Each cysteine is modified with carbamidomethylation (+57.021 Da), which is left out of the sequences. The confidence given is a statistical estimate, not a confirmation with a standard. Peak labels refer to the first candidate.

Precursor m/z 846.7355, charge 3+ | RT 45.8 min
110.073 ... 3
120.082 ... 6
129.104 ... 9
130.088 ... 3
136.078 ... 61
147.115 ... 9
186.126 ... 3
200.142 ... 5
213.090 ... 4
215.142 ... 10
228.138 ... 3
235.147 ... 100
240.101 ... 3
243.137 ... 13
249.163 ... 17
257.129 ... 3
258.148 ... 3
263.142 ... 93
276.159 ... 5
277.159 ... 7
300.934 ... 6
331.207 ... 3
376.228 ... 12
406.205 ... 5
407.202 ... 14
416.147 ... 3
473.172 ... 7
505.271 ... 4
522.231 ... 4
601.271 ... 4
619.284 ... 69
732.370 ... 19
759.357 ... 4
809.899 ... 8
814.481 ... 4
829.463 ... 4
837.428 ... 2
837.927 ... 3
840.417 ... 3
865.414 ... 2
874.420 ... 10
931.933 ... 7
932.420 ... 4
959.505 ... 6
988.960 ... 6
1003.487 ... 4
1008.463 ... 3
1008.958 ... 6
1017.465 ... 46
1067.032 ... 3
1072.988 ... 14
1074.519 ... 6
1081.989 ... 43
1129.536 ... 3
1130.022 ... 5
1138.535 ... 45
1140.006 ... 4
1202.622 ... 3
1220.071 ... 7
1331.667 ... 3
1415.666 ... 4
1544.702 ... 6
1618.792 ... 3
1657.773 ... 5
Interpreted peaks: y1 +K 147.115, y2 +E 276.159, y3 +M 407.202, y4 +D 522.231, y5 +P 619.284, y6 +L 732.370, y8 +NI 959.505, y9 +D 1074.519, y10 +K 1202.622, y11 +E 1331.667, y14 +GTE 1618.792, y14++ 809.899, y15++ +E 874.420, y16++ +D 931.933, y17++ +N 988.960, y18++ +G 1017.465, y19++ +E 1081.989, y20++ +I 1138.535, y20+++ 759.357, y21++ +Y 1220.071, b2 +VY 263.142, b3 +I 376.228, b4 +E 505.271, y1-H2O 129.104, y1-NH3 130.088, y2-H2O 258.148, y5-H2O 601.271, y15-H2O++ 865.414, y18-H2O++ 1008.463, y18-NH3++ 1008.958, y19-H2O++ 1072.988, y20-H2O++ 1129.536, y20-NH3++ 1130.022, a2 235.147, internal-NI-CO 200.142, internal-PD 213.090, internal-IE-CO 215.142, internal-NI 228.138, internal-IE 243.137, internal-YI-CO 249.163, internal-YI 277.159, internal-YIE 406.205, internal-EGND 416.147, imm(Y) 136.078
Candidates, best first:
#1 VYIEGNDEGTEEKDNILPDMEK (0.99)
Precursor error: +14.5 ppm; Matched intensity: 90%; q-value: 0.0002; Order not shown by the fragments: G9-E11, N15-I16

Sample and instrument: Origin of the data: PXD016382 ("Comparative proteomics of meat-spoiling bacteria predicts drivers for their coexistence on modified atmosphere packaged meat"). Enzyme used for proteolysis: trypsin. Recorded with HCD fragmentation (instrument: Q Exactive HF-X).